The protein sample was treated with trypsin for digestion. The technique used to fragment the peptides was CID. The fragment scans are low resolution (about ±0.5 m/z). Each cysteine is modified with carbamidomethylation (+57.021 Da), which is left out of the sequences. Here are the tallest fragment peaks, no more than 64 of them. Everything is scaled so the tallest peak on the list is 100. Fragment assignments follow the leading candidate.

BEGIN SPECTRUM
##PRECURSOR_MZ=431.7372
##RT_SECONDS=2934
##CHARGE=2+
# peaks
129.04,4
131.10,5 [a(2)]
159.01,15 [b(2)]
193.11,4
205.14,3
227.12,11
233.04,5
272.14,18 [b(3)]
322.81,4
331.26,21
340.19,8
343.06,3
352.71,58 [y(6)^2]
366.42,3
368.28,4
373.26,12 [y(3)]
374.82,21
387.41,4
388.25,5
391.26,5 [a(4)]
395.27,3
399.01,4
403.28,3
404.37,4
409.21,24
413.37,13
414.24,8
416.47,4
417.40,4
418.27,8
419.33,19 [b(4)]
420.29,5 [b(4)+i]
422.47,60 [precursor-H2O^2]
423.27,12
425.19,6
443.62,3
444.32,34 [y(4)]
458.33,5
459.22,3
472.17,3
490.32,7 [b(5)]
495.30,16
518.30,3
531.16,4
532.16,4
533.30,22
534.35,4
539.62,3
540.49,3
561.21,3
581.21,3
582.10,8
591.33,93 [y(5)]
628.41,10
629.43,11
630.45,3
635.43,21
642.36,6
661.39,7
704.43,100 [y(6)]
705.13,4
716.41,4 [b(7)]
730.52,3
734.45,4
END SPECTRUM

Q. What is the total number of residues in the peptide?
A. Residues: 8.

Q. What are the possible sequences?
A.
1. SALFAPEK (0.99)

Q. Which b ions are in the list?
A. b2, b3, b4, b5 and b7.